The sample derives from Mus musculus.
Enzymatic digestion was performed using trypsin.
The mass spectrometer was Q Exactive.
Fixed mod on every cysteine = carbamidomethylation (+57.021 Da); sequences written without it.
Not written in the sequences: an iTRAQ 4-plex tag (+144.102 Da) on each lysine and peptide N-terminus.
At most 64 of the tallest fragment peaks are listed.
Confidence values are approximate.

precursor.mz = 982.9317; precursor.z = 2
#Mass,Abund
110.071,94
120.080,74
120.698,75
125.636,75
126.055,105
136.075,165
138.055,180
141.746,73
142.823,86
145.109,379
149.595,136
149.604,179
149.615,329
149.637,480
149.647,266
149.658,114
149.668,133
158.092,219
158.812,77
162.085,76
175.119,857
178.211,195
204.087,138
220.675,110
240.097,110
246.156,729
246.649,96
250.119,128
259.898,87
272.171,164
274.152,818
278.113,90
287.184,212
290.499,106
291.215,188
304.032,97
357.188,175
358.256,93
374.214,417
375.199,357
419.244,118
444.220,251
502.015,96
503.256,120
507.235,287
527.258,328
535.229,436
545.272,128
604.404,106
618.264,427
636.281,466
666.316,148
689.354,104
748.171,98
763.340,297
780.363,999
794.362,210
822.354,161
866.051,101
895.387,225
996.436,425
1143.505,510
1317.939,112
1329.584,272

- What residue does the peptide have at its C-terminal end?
  Arginine, R.

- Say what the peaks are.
  175.12 y1
246.16 y2
374.21 y3
503.26 y4
666.32 y5
780.36 y6
895.39 y7
996.44 y8
1143.51 y9
1329.58 y10
274.15 b1
375.20 b2
535.23 b3
636.28 b4
822.35 b5
158.09 y1-NH3
763.34 y6-NH3
357.19 b2-H2O
618.26 b4-H2O
507.24 a3
794.36 a5
250.12 int NY-CO
278.11 int NY
120.08 imm F
136.08 imm Y
145.11 whole tag

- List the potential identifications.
  ETCTWFTDNYEQAR
Confidence: 99%
Other candidates: none